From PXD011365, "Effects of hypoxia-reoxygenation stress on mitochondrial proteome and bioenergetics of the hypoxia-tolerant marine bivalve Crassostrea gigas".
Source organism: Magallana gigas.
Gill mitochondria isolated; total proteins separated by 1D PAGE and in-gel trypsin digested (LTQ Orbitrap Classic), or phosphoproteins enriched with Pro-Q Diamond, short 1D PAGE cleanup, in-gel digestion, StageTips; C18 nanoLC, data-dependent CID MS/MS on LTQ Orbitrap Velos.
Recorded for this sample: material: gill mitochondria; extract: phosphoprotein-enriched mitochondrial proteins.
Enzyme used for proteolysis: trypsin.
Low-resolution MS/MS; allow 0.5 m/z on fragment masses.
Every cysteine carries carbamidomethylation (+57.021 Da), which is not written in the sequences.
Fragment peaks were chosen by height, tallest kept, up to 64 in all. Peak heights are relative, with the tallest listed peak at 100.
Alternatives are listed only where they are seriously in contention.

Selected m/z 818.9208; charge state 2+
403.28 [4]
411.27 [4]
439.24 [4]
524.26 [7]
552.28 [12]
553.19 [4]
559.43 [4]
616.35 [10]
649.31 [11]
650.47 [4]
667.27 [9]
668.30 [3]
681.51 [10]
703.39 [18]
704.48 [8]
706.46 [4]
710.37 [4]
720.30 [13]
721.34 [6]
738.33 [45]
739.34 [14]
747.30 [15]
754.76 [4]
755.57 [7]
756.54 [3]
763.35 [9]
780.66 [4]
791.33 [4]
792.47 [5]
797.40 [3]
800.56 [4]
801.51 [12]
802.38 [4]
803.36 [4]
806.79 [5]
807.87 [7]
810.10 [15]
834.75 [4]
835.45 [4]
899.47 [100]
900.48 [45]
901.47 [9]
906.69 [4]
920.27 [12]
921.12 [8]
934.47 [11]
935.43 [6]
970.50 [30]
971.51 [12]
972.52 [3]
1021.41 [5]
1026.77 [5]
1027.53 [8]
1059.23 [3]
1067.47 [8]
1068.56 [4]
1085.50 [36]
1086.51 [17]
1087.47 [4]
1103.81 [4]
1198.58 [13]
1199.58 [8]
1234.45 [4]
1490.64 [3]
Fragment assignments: 403.28 is y4, 411.27 is a4, 439.24 is b4, 524.26 is a5, 552.28 is b5, 553.19 is b5 13C, 559.43 is y6, 616.35 is y7, 649.31 is b6-H2O, 650.47 is b6-H2O 13C, 667.27 is b6, 668.30 is b6 13C, 681.51 is y14^2, 703.39 is y8, 704.48 is y8 13C, 710.37 is a7, 720.30 is b7-H2O, 738.33 is b7, 739.34 is b7 13C, 810.10 is precursor-H2O^2, 835.45 is b8, 899.47 is y10, 900.48 is y10 13C, 934.47 is b9, 935.43 is b9 13C, 970.50 is y11, 971.51 is y11 13C, 1021.41 is b10, 1067.47 is y12-H2O, 1085.50 is y12, 1086.51 is y12 13C, 1198.58 is y13, 1199.58 is y13 13C, 1234.45 is b13, 1490.64 is b16
Possible sequences:
* GAFYLDAPVSGGVNAAK [confident, 99%]
Elemental formula: C74H113N19O23 | Error: +0.8 ppm | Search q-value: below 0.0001 | Observed mass: 1635.827 Da | Stretches of unproven order: G1-F3, G12-V13, N14-A16